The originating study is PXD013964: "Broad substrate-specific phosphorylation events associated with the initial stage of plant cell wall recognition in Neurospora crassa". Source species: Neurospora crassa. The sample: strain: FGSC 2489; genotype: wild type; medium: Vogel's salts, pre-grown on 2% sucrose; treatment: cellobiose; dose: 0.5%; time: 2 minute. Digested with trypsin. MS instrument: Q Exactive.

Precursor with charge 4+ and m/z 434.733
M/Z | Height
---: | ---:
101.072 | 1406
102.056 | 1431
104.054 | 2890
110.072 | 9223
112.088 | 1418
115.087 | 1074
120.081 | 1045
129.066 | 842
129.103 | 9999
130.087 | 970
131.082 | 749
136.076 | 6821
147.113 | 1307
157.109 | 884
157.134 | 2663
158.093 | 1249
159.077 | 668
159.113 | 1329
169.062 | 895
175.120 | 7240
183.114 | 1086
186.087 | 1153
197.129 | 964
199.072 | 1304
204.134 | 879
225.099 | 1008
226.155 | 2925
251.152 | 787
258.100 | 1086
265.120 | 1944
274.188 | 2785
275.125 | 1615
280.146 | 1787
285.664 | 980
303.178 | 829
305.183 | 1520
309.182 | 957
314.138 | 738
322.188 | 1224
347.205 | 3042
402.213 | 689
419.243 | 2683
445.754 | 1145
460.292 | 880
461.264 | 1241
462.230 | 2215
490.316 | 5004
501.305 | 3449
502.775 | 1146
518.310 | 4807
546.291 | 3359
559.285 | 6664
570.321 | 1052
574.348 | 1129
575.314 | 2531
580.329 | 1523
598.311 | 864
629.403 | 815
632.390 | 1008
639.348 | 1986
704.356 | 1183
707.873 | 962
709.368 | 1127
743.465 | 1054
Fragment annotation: 175.120 y1 +R, 445.754 y7^2, 502.775 y8^2 +N, 546.291 y9^2 +S, 639.348 y11^2 +SV, 707.873 y12^2 +H, 322.188 b3 +ALH, 157.109 y1-18, 158.093 y1-17, 461.264 y3-17, 574.348 y4-17, 157.134 a2, 101.072 imm. Q, 110.072 imm. H, 112.088 imm. R-17, 120.081 imm. F
Putative peptide: ALHHSVSNNGQIFRR [probable]
PTMs: none
Molecular formula: C74H118N28O21
Matched intensity: 28%
Bonds covered: 6 of 14
Observed mass: 1734.903 Da
Order not fixed by the main ion series: A1-H3, S5-V6, N9-R14